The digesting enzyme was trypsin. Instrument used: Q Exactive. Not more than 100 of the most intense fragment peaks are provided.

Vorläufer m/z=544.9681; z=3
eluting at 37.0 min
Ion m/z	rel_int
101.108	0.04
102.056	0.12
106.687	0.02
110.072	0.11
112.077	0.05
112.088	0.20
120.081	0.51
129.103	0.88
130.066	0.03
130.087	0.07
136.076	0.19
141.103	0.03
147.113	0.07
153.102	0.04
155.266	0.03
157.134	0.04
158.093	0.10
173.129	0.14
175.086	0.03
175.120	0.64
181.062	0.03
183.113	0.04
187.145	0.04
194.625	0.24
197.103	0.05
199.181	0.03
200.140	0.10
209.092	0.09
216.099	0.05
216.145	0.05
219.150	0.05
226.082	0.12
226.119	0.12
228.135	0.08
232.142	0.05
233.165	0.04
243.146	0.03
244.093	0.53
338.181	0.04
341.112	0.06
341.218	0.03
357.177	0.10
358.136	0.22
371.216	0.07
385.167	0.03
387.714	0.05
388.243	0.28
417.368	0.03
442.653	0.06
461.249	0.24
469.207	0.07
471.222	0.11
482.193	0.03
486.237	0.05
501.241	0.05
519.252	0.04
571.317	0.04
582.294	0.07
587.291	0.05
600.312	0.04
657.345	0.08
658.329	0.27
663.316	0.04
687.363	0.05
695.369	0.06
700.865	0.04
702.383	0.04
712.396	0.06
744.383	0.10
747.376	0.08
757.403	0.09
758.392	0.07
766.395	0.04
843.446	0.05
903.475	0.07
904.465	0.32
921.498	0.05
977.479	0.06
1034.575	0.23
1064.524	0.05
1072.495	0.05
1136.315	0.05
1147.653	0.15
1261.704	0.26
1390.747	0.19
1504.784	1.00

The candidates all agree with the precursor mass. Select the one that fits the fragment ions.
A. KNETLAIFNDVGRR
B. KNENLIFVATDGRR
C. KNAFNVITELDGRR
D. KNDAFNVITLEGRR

Candidate B.

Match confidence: 99%
Assigned peaks: 175.120 y1, 388.243 y3, 194.625 y3++, 338.181 y6++, 387.714 y7++, 921.498 y8, 461.249 y8++, 1034.575 y9, 1147.653 y10, 1261.704 y11, 1390.747 y12, 1504.784 y13, 243.146 b2, 486.237 b4, 712.396 b6, 158.093 y1-NH3, 371.216 y3-NH3, 587.291 y5-NH3, 657.345 y6-H2O, 658.329 y6-NH3, 757.403 y7-NH3, 903.475 y8-H2O, 904.465 y8-NH3, 687.363 y12-NH3++, 744.383 y13-NH3++, 226.119 b2-NH3, 469.207 b4-NH3, 582.294 b5-NH3, 695.369 b6-NH3, 101.108 a1, 200.140 NL-CO internal, 216.099 NE-CO internal, 226.082 NE-H2O internal, 228.135 NL internal, 244.093 NE internal, 341.218 NLI internal, 357.177 ENL internal, 358.136 NEN internal, 471.222 NENL internal, 102.056 immonium E, 112.088 immonium R-NH3, 120.081 immonium F